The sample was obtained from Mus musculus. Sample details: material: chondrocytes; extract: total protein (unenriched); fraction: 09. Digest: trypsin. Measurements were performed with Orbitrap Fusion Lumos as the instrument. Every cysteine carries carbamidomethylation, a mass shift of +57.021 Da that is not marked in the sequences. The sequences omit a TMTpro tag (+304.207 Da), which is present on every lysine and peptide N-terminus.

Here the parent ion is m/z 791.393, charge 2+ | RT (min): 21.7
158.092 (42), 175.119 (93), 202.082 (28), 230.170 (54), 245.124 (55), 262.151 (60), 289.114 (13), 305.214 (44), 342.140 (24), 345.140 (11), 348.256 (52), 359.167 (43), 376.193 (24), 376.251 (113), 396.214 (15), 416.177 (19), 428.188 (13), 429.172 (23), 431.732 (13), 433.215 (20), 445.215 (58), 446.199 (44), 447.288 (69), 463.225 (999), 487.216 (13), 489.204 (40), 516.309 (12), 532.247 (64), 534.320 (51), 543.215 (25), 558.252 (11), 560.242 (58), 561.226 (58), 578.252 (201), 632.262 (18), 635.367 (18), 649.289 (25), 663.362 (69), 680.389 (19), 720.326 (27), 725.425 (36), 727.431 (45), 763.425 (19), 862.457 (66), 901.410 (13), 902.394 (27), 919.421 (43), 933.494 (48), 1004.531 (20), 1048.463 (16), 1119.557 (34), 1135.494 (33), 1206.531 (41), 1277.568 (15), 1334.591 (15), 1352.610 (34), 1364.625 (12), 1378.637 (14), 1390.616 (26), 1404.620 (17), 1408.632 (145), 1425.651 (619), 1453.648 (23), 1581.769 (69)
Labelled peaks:
| m/z | ion |
|---|---|
| 175.119 | y1 |
| 262.151 | y2 |
| 376.193 | y3 |
| 463.225 | y4 |
| 578.252 | y5 |
| 649.289 | y6 |
| 720.326 | y7 |
| 919.421 | y9 |
| 1048.463 | y10 |
| 1135.494 | y11 |
| 1206.531 | y12 |
| 376.251 | b1 |
| 447.288 | b2 |
| 534.320 | b3 |
| 663.362 | b4 |
| 862.457 | b6 |
| 933.494 | b7 |
| 1004.531 | b8 |
| 1119.557 | b9 |
| 158.092 | y1-NH3 |
| 245.124 | y2-NH3 |
| 359.167 | y3-NH3 |
| 445.215 | y4-H2O |
| 446.199 | y4-NH3 |
| 560.242 | y5-H2O |
| 561.226 | y5-NH3 |
| 632.262 | y6-NH3 |
| 901.410 | y9-H2O |
| 902.394 | y9-NH3 |
| 516.309 | b3-H2O |
| 348.256 | a1 |
| 635.367 | a4 |
| 1581.769 | precursor |
| 202.082 | internal-SN |
| 289.114 | internal-SNS |
| 345.140 | internal-SEQ |
| 416.177 | internal-ASEQ |
| 305.214 | cleaved tag |
Best match: AASEQAAAN[Deamidated]SNSR
Confidence: 99%
Next best: nothing close
Mods: deamidation on N9
Chemical formula: C56[13C]7H105N19[15N]2O26
Share of listed intensity explained: 67%
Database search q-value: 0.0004
Species: Mus musculus
Observed mass: 1580.771 Da
Order not fixed by the main ion series: Q5-A6